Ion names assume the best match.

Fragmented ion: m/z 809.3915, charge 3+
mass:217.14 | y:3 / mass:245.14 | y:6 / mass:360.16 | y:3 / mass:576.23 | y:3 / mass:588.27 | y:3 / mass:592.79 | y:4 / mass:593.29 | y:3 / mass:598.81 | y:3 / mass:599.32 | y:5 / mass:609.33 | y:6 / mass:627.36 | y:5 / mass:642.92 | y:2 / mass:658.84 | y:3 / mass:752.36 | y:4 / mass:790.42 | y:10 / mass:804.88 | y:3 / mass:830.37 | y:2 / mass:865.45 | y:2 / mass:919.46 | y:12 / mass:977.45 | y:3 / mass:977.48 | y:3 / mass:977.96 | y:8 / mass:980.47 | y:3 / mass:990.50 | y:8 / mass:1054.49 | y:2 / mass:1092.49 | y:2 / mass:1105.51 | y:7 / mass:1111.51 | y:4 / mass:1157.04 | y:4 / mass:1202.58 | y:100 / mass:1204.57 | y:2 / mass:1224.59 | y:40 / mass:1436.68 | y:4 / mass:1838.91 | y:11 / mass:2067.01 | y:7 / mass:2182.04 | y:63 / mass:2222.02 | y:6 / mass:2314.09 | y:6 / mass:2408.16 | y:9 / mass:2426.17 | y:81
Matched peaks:
mz,ion
245.14,b2
360.16,b3
576.23,int. PDAEY
588.27,b5
592.79,y10-H2O++
627.36,y5
790.42,y6
919.46,y7
977.48,y17++
990.50,y8
1054.49,b9
1105.51,y9
1111.51,b10
1157.04,y20++
1202.58,y10
1224.59,b11
1436.68,b13
1838.91,y16
2067.01,y18
2182.04,y19
2426.17,p
Sequence: LMDIDSEHLGIPDAEYH(ox)SIVR (prob. 0.70)

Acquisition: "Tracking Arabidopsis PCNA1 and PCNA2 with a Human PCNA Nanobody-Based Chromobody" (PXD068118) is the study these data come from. Sample: Arabidopsis thaliana. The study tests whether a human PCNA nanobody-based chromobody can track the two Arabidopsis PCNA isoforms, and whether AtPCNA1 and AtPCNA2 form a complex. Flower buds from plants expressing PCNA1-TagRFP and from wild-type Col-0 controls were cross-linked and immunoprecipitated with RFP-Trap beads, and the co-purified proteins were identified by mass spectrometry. The sample: material: flower buds; genotype: pPCNA1-PCNA1-TagRFP expressing; treatment: pull-down with RFP-Trap; extract: formaldehyde cross-linked RFP-Trap immunoprecipitate. Digestion protease: trypsin. Measurements were performed with timsTOF Pro 2 as the instrument.